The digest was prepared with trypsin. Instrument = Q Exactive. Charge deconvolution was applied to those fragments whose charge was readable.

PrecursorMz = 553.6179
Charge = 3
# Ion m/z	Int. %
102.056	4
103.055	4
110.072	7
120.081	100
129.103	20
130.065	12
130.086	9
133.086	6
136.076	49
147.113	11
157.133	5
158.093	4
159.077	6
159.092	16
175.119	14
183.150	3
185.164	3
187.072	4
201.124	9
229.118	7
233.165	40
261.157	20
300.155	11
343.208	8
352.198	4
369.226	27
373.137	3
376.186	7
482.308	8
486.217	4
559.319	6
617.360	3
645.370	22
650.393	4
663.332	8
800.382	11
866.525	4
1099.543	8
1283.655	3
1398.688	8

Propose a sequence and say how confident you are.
{"FLDAIDALHSLSDNK": "99%"}

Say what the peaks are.
y1: 147.113
y6: 663.332
y7: 800.382
y10: 1099.543
b2: 261.157
b3: 376.186
b12: 1283.655
b13: 1398.688
y1-H2O: 129.103
y1-NH3: 130.086
a2: 233.165
internal DA-CO: 159.077
internal DA: 187.072
internal SL: 201.124
internal LD: 229.118
internal LDA: 300.155
immonium H: 110.072
immonium F: 120.081

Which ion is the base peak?
You are looking at immonium F at m/z 120.081, which corresponds to the immonium ion of phenylalanine.